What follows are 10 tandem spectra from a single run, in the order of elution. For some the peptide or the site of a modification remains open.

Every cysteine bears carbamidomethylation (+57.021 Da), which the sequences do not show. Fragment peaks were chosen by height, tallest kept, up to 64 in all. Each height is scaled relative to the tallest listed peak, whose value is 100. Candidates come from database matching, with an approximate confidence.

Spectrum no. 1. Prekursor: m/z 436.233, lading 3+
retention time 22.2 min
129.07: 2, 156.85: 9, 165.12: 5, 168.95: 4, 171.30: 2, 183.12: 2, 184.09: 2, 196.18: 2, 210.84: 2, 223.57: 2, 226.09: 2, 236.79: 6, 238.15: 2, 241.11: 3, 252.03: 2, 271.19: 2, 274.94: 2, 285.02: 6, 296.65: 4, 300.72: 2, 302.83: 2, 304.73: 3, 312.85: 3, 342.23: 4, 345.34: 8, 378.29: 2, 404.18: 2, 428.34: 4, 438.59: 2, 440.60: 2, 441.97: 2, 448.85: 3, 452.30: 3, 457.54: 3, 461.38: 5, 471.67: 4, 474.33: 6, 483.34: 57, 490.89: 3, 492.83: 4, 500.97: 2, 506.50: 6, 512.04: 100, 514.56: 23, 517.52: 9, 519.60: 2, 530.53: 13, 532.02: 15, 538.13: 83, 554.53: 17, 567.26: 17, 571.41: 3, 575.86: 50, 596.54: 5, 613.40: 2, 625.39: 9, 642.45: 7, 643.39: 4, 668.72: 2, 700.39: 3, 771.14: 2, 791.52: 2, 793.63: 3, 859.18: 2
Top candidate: GVQGPP[Oxidation]GPAGKP[Oxidation]GR
Posterior probability: 0.65
Other contenders: GVQGP[Oxidation]PGPAGKP[Oxidation]GR - 0.05
Identified fragments under the best match: y11(2+) 512.04, b12(2+) 538.13, y10(2+) 483.34, y12(2+) 575.86, b13(2+) or y12-NH3(2+) 567.26, y5 530.53, y13(2+) 625.39, y3 345.34, b4 342.23, y8(2+) 378.29

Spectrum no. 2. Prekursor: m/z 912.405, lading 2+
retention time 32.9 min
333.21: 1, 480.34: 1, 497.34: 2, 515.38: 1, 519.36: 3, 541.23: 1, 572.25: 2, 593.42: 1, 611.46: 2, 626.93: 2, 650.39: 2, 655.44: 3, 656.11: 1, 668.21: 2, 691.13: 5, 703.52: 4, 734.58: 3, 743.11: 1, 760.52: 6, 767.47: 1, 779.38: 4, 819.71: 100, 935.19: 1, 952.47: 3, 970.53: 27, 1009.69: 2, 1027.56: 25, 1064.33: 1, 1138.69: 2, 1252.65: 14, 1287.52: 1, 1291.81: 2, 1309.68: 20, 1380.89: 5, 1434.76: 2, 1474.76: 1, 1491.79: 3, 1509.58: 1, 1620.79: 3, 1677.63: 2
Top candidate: GEP[Oxidation]GSAGPQGPP[Oxidation]GPSGEEGK
Posterior probability: 0.70
Other contenders: none found
Identified fragments: y18(2+) 819.71, y10 970.53, y11 1027.56, y14 1309.68, y13 1252.65, y8 760.52, y15(2+) 691.13, y15 1380.89, y7 703.52, b9-H2O 779.38, y5 519.36, y14(2+) 655.44, y10-H2O 952.47, y16(2+) 734.58, b17 1491.79, y12-NH3 1138.69, b7 572.25, y11-H2O 1009.69, y13(2+) 626.93, b6-H2O 497.34, b17-NH3 1474.76, y3 333.21

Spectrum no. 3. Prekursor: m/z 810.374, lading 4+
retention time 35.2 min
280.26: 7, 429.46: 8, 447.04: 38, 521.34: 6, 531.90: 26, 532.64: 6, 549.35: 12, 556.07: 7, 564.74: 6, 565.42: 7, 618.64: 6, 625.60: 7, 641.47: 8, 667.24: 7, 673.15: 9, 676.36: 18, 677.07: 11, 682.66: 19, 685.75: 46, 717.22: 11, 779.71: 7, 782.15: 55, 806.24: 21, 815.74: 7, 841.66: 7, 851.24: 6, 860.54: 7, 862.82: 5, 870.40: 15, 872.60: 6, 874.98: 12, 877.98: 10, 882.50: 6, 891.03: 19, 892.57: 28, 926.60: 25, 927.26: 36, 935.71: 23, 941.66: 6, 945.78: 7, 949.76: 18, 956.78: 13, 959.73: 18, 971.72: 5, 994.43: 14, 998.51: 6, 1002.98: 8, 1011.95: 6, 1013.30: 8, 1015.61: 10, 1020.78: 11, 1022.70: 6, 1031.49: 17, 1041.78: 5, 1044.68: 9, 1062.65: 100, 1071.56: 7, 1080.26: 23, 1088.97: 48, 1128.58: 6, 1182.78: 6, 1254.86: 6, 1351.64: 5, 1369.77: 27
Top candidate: DGSP[Oxidation]GGKGDRGENGSP[Oxidation]GAP[Oxidation]GAP[Oxidation]GHP[Oxidation]GPP[Oxidation]GPVGPAGK
Posterior probability: 0.65
Other contenders: DGSP[Oxidation]GGKGDRGENGSP[Oxidation]GAP[Oxidation]GAP[Oxidation]GHP[Oxidation]GP[Oxidation]PGPVGPAGK - 0.05
Identified fragments under the best match: y12 1062.65, b24(2+) 1088.97, y15(2+) 685.75, y10(2+) 447.04, y10 892.57, y15 1369.77, y12(2+) 531.90, y21(2+) or b21-H2O(2+) 926.60, b21(2+) 935.71, b24-H2O(2+) 1080.26, b20-H2O(2+) 891.03, y8 682.66, b35(3+) 1031.49, y20(2+) 870.40, b23(2+) 1020.78, y12-H2O 1044.68, y5 429.46, y19(2+) 841.66, b12(2+) 565.42, y23(2+) 998.51

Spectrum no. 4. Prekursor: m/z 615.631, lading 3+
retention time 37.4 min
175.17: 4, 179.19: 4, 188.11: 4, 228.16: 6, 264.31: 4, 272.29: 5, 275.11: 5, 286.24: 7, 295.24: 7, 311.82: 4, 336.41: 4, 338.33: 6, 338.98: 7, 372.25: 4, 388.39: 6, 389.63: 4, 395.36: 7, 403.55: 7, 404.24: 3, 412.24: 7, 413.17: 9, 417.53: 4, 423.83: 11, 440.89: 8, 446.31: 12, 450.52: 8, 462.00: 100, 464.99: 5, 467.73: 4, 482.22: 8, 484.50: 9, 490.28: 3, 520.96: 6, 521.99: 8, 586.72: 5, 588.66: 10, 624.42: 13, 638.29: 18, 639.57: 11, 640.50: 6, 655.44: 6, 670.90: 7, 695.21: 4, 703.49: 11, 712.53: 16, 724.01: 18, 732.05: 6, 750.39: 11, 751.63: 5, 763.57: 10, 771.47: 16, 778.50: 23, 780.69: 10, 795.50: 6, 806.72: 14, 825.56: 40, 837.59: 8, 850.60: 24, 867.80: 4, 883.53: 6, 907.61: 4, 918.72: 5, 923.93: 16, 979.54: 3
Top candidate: VGP[Oxidation]P[Oxidation]GPSGNAGPP[Oxidation]GP[Oxidation]P[Oxidation]GPAGK
Posterior probability: 0.40
Other contenders: VGP[Oxidation]P[Oxidation]GPSGNAGPP[Oxidation]GPP[Oxidation]GP[Oxidation]AGK - 0.20; VGPP[Oxidation]GP[Oxidation]SGNAGPP[Oxidation]GP[Oxidation]P[Oxidation]GPAGK - 0.05
Identified fragments under the best match: y10(2+) 462.00, y9 825.56, b9-NH3 778.50, y7-NH3 638.29, y8 712.53, b7 624.42, y16(2+) 703.49, y7 655.44, b9 795.50, y17(2+) 732.05, y4 372.25, y11 979.54

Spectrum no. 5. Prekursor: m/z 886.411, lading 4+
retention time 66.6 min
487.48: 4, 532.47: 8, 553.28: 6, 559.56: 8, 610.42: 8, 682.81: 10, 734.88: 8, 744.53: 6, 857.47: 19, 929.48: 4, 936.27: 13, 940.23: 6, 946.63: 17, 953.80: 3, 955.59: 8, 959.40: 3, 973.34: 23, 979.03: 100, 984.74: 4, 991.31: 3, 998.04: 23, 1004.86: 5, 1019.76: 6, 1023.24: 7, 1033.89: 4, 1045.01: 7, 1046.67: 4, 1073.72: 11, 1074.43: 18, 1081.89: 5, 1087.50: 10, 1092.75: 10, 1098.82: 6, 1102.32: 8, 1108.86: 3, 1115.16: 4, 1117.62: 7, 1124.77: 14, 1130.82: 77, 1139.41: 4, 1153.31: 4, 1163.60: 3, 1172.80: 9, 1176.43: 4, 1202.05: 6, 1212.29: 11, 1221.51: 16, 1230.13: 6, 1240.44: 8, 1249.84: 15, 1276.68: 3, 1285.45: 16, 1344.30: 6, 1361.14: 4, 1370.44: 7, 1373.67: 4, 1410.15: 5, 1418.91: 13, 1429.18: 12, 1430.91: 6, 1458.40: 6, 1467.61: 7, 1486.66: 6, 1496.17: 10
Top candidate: GPP[Oxidation]GPMGPPGLAGPP[Oxidation]GESGREGAP[Oxidation]GAEGSP[Oxidation]GRDGSP[Oxidation]GAK
Posterior probability: 0.60
Other contenders: none found
Identified fragments: y10 973.34, y26(2+) 1221.51, y28(2+) or b29(2+) 1285.45, y27(2+) 1249.84, y31(2+) 1418.91, y35(3+) 1073.72, y26-H2O(2+) 1212.29, y36(3+) 1092.75, y33(2+) 1496.17, y23(2+) 1087.50, y25(2+) 1172.80, y12(2+) 559.56, y6 532.47, b7 610.42, y12 1117.62, y22(2+) 1023.24, b6 553.28

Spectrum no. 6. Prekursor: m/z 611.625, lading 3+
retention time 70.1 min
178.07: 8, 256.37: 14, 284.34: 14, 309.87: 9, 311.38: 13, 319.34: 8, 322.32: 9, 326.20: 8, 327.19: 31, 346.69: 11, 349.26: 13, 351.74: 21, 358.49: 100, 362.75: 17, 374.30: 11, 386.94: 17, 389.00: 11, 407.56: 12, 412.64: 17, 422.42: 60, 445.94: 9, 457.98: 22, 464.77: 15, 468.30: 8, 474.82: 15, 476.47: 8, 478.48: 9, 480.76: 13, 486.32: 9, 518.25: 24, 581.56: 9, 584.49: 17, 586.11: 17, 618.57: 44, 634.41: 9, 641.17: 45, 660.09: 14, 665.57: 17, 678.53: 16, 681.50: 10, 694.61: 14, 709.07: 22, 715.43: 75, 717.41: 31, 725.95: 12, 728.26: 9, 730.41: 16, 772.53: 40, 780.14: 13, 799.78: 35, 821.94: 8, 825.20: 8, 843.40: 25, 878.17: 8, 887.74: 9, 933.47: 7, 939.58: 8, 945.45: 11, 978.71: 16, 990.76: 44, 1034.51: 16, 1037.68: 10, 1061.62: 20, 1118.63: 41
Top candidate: GPP[Oxidation]GPMGPP[Oxidation]GLAGPP[Oxidation]GESGR
Posterior probability: 0.25
Other contenders: GPPGPM[Oxidation]GPP[Oxidation]GLAGPP[Oxidation]GESGR - 0.05
Identified fragments under the best match: y7(2+) 358.49, y7 715.43, b5 422.42, y14(2+) 641.17, y6 618.57, b11 990.76, b13 1118.63, y8 772.53, y9 843.40, b12 1061.62, y8(2+) 386.94, y6(2+) 309.87, y3 319.34, y10-NH3 939.58

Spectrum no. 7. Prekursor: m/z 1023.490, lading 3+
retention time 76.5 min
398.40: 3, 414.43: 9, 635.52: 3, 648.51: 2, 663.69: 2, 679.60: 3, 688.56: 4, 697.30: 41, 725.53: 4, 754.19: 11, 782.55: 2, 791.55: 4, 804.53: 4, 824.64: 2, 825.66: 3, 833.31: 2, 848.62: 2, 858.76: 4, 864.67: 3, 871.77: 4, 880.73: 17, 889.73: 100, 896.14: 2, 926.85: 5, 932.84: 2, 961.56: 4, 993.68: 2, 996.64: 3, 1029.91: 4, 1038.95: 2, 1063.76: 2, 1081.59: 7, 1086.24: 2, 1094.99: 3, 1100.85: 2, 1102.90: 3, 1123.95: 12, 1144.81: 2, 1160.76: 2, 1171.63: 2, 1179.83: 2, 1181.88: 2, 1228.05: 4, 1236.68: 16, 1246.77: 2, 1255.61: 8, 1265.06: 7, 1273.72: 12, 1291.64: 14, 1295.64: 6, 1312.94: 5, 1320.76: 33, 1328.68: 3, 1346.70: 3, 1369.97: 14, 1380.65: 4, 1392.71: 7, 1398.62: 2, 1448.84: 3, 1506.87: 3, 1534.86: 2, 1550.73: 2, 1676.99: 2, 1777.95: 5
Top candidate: GDTGPP[Oxidation]GPQGLQGLP[Oxidation]GTGGPP[Oxidation]GENGKPGEP[Oxidation]GPK
Posterior probability: 0.35
Other contenders: GDTGPP[Oxidation]GPQGLQGLP[Oxidation]GTGGPP[Oxidation]GENGKP[Oxidation]GEPGPK - 0.25
Identified fragments under the best match: y19(2+) 889.73, y7 697.30, y28(2+) 1320.76, y29(2+) 1369.97, b14 1291.64, b14-H2O 1273.72, y24(2+) 1123.95, y16(2+) 754.19, y4 414.43, y14 1392.71, y13 1295.64, y19 1777.95, y17(2+) 804.53, y15(2+) 725.53, y10 996.64, y8 825.66, y31(2+) 1448.84, y23(2+) 1094.99, y13(2+) 648.51

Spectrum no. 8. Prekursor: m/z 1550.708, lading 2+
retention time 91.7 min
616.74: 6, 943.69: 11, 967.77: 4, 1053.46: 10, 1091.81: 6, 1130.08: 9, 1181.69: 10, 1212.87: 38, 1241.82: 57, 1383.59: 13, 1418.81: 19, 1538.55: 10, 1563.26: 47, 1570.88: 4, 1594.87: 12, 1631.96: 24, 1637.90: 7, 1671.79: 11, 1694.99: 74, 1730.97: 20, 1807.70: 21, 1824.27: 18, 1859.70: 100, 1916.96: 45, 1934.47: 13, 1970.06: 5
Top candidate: GLP[Oxidation]GP[Oxidation]P[Oxidation]GAPGPQGFQGP[Oxidation]PGEP[Oxidation]GEP[Oxidation]GASGPMGPR
Posterior probability: 0.10
Other contenders: GLP[Oxidation]GPP[Oxidation]GAP[Oxidation]GPQGFQGP[Oxidation]PGEP[Oxidation]GEPGASGPM[Oxidation]GPR - 0.10; GLP[Oxidation]GP[Oxidation]P[Oxidation]GAPGPQGFQGPP[Oxidation]GEP[Oxidation]GEPGASGPM[Oxidation]GPR - 0.10
Identified fragments under the best match: b20 1859.70, y18 1694.99, y13 1241.82, b19 1730.97, y11-H2O 1053.46, y17 1637.90, y20 1970.06

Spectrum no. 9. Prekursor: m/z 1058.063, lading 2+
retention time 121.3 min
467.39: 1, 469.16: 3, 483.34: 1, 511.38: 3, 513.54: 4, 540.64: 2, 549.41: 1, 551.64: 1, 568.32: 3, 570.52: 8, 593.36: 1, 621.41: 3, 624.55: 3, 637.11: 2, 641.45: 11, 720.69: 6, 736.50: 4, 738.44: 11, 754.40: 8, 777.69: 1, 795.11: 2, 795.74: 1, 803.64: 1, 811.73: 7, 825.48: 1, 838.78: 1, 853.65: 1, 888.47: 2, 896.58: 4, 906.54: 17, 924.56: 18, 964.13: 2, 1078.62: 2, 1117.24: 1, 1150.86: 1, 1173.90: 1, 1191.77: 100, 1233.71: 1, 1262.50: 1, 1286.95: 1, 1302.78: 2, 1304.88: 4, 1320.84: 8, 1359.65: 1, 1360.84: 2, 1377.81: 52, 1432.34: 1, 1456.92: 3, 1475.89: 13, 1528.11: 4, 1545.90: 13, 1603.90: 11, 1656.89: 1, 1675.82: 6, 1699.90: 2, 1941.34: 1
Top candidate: GLP[Oxidation]GVAGAVGEP[Oxidation]GPLGIAGPP[Oxidation]GAR
Posterior probability: 0.70
Other contenders: none found
Identified fragments: y13 1191.77, y15 1377.81, b11 or y10 924.56, b11-H2O or y10-H2O 906.54, b18 1545.90, y7 641.45, b9 738.44, y14 1320.84, y6 570.52, y8 754.40, y9 811.73, y19 1675.82, b9-H2O 720.69, a11 896.58, b18-H2O 1528.11, b15 1304.88, y5 513.54, y8-H2O 736.50, b6 511.38, b7 568.32, b8-H2O 621.41, y7-NH3 624.55, b17-H2O 1456.92, y22-H2O(2+) 964.13, y12 1078.62

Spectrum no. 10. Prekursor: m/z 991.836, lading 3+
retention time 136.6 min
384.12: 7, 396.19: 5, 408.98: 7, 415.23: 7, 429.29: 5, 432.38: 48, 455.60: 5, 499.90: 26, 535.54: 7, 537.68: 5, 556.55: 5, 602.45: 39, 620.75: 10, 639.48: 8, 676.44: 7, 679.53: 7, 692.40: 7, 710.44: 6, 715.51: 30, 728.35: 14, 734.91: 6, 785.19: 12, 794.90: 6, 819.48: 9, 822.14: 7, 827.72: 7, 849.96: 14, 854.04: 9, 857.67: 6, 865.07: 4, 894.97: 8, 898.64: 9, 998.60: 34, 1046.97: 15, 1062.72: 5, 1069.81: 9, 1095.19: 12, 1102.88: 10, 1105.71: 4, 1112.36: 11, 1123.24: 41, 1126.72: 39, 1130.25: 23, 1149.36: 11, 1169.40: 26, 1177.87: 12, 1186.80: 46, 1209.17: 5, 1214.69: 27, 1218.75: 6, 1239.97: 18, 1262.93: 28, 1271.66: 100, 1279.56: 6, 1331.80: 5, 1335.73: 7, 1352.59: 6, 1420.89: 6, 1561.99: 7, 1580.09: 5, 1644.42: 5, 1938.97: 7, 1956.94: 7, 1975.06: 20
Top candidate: GPSGEAGTAGP[Oxidation]P[Oxidation]GTP[Oxidation]GPQGLLGAP[Oxidation]GILGLP[Oxidation]GSR
Posterior probability: 0.25
Other contenders: GPSGEAGTAGPP[Oxidation]GTP[Oxidation]GP[Oxidation]QGLLGAP[Oxidation]GILGLP[Oxidation]GSR - 0.10
Identified fragments under the best match: b29(2+) 1271.66, y4 432.38, b27(2+) 1186.80, y24(2+) 1123.24, y12 1126.72, y6 602.45, y10 998.60, y7 715.51, b29-H2O(2+) 1262.93, y10(2+) 499.90, b14 1169.40, b26(2+) 1130.25, y13 1239.97, b9 728.35, b10 785.19, b27-H2O(2+) 1177.87, y23(2+) 1095.19, y13(2+) 620.75, y11 1069.81, b11 898.64, b8-H2O 639.48, y11(2+) 535.54, b7 556.55

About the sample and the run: Species of origin: Homo sapiens. The sample: material: fallopian tube (proximal); clinical group: healthy; extract: ECM-enriched fraction. Enzyme: trypsin. MS instrument: Q Exactive. MS2 resolution: low (0.5 m/z tolerance).